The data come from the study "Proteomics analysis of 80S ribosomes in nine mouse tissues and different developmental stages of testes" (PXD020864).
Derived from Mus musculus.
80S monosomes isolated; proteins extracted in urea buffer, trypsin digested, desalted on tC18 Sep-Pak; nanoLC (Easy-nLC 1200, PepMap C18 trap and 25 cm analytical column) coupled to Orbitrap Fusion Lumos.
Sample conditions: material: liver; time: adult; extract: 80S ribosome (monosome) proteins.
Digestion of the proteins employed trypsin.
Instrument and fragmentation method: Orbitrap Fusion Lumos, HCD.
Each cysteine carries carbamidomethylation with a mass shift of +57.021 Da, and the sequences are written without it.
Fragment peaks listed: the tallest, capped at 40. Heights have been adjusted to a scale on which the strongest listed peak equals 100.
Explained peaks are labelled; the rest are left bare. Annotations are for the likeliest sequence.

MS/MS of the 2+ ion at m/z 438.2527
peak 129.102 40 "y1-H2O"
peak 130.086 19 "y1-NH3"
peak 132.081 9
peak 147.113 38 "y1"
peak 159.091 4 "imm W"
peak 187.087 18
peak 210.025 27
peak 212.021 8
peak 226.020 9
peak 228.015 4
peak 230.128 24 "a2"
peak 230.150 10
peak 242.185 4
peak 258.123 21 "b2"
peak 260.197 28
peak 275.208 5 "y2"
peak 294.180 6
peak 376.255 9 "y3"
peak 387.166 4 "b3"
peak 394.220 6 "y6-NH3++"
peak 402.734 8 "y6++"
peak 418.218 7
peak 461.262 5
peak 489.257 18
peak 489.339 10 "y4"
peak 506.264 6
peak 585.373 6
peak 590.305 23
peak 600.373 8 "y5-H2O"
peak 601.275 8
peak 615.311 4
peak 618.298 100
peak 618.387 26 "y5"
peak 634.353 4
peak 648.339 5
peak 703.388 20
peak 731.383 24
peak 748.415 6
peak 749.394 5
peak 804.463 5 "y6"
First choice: AWEITKK
Reliability: 99%
Other contenders: none close
Modified residues: none
Elemental formula: C41H66N10O11
Bonds covered: 6 of 6
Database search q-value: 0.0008
Likely interfering peptide: RNFAELK (2+), giving y2 260.197, b3 418.218, b4 489.257, b5 618.298, b6 731.383